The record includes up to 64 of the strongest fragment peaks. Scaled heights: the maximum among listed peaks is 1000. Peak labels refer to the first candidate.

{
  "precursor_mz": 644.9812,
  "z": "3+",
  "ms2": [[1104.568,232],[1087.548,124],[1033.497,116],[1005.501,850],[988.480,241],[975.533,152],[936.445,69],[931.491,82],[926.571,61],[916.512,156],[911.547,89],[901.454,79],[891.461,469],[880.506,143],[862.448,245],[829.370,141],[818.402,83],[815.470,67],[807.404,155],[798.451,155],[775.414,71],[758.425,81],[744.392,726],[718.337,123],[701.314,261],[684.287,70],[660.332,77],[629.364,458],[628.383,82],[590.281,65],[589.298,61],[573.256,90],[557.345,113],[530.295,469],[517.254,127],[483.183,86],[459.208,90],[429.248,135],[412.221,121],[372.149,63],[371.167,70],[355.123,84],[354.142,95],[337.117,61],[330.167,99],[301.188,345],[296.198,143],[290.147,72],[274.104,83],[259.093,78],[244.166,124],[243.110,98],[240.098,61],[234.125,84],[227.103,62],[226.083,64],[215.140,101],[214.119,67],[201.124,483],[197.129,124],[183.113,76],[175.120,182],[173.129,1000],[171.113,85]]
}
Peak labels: 244.166 [y(2) +PK], 301.188 [y(3) +G], 429.248 [y(4) +Q], 530.295 [y(5) +T], 629.364 [y(6) +V], 744.392 [y(7) +D], 891.461 [y(8) +F], 1005.501 [y(9) +N], 1104.568 [y(10) +V], 201.124 [b(2) +SL], 330.167 [b(3) +E], 459.208 [b(4) +E], 573.256 [b(5) +N], 701.314 [b(6) +Q], 829.370 [b(7) +Q], 412.221 [y(4)-NH3], 988.480 [y(9)-NH3], 1087.548 [y(10)-NH3], 183.113 [b(2)-H2O], 684.287 [b(6)-NH3], 173.129 [a(2)], 214.119 [int(VN)], 243.110 [int(NQ)], 259.093 [int(EE)], 371.167 [int(NQQ)]
Assignment: SLEENQQVNFDVTQGPK 0.99
Modified residues: none
Elemental formula: C82H129N23O31
Calculated monoisotopic mass: 1931.9225 Da
Precursor mass error: -0.4 ppm
Share of listed intensity explained: 64%
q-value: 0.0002
From protein: Cold shock-like protein 7.0 (SRIMR7_21850, A0ABY3Z5G4)
Residues: 41-57
Neutral mass: 1931.922 Da
Order taken from the database: S1-L2, P16-K17

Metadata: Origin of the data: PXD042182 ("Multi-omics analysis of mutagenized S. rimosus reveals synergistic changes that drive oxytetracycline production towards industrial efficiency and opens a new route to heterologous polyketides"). This one is from Streptomyces rimosus subsp. rimosus. The sample: material: cells. Proteins were cut into peptides with trypsin. Spectrometer: Q Exactive HF. Fragments with a clear isotope pattern were recalculated as singly charged ions.